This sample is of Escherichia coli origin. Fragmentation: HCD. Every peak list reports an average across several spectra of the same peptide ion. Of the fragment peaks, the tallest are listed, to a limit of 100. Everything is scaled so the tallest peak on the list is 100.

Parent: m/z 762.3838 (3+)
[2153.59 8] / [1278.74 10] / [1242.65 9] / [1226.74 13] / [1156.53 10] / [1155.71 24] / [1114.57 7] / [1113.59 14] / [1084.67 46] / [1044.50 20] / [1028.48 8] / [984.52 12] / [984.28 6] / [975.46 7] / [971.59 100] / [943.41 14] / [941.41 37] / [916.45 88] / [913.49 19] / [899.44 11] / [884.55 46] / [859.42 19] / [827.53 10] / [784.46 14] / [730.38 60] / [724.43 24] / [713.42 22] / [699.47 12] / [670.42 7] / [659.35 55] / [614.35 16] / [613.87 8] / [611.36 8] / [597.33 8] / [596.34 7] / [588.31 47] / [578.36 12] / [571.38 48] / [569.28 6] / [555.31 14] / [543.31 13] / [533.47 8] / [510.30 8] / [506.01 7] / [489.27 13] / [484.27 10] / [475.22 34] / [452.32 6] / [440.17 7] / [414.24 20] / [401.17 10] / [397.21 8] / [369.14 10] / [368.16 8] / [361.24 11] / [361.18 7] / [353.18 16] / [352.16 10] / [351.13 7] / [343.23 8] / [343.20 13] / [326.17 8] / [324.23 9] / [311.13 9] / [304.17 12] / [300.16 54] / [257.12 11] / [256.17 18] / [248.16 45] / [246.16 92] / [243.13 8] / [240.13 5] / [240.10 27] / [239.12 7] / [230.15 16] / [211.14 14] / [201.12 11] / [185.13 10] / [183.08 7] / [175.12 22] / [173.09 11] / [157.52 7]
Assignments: 175.12 = y1 | 246.16 = y2 | 361.18 = y3 | 475.22 = y4 | 588.31 = y5 | 659.35 = y6 | 730.38 = y7 | 859.42 = y8 | 916.45 = y9 | 1044.50 = y10 | 1028.48 = y20(2+) | 230.15 = b2 | 343.23 = b3 | 543.31 = b5 | 614.35 = b6 | 713.42 = b7 | 784.46 = b8 | 913.49 = b9 | 984.52 = b10 | 1113.59 = b11 | 899.44 = y9-NH3 | 596.34 = b6-H2O | 597.33 = b6-NH3 | 185.13 = internal AL | 243.13 = internal LE | 256.17 = internal AAL | 257.12 = internal QQ | 300.16 = internal VAE | 401.17 = internal AEAE | 1114.57 = b11 isotope
Best match: TKLEAAVAEAEQQGEAALNDAR (99%)
PTMs: none; Calculated monoisotopic mass: 2284.1295 Da